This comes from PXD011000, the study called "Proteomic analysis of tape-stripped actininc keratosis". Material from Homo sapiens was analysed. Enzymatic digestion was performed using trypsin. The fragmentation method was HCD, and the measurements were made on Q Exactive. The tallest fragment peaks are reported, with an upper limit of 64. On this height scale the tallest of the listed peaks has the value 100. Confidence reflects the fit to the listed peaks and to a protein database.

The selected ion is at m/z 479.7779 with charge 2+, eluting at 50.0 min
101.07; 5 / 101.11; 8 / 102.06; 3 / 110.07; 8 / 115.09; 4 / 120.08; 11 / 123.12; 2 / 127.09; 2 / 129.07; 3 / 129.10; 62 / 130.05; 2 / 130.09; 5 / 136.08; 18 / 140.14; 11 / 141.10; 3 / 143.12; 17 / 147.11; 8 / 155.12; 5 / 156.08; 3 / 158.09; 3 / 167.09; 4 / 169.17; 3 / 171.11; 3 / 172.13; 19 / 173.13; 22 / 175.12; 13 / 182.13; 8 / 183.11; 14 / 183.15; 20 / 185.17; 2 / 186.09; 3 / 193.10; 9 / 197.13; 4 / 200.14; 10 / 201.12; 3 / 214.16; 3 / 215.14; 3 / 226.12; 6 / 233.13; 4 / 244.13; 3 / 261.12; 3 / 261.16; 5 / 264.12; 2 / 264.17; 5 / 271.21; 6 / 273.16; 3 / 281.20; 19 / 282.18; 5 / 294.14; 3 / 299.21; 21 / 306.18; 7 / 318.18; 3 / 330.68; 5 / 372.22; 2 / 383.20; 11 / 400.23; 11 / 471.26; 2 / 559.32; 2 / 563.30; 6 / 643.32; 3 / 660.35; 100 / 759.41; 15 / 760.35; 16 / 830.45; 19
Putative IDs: {"KAVPYPQR": "very high"}
Modifications: none; Precursor error: +1.7 ppm; Share of listed intensity explained: 56%; Cleavages seen: 6 of 7; Peptide ends: one end was not made by the enzyme
Assigned peaks:
101.07; 5 imm(Q) / 101.11; 8 a(1)+ / 102.06; 3 ? / 110.07; 8 ? / 115.09; 4 ? / 120.08; 11 ? / 123.12; 2 ? / 127.09; 2 ? / 129.07; 3 ? / 129.10; 62 ? / 130.05; 2 ? / 130.09; 5 ? / 136.08; 18 imm(Y) / 140.14; 11 ? / 141.10; 3 ? / 143.12; 17 internal AV-CO / 147.11; 8 ? / 155.12; 5 ? / 156.08; 3 ? / 158.09; 3 y(1)-NH3+ / 167.09; 4 ? / 169.17; 3 ? / 171.11; 3 internal AV / 172.13; 19 ? / 173.13; 22 ? / 175.12; 13 y(1)+ / 182.13; 8 b(2)-H2O+ / 183.11; 14 b(2)-NH3+ / 183.15; 20 ? / 185.17; 2 ? / 186.09; 3 ? / 193.10; 9 ? / 197.13; 4 internal VP / 200.14; 10 b(2)+ / 201.12; 3 ? / 214.16; 3 ? / 215.14; 3 ? / 226.12; 6 internal PQ / 233.13; 4 internal PY-CO / 244.13; 3 ? / 261.12; 3 internal PY / 261.16; 5 ? / 264.12; 2 ? / 264.17; 5 ? / 271.21; 6 a(3)+ / 273.16; 3 ? / 281.20; 19 b(3)-H2O+ / 282.18; 5 b(3)-NH3+ / 294.14; 3 ? / 299.21; 21 b(3)+ / 306.18; 7 ? / 318.18; 3 ? / 330.68; 5 y(5)++ / 372.22; 2 ? / 383.20; 11 y(3)-NH3+ / 400.23; 11 y(3)+ / 471.26; 2 precursor-NH3++ / 559.32; 2 b(5)+ / 563.30; 6 y(4)+ / 643.32; 3 y(5)-NH3+ / 660.35; 100 y(5)+ / 759.41; 15 y(6)+ / 760.35; 16 ? / 830.45; 19 y(7)+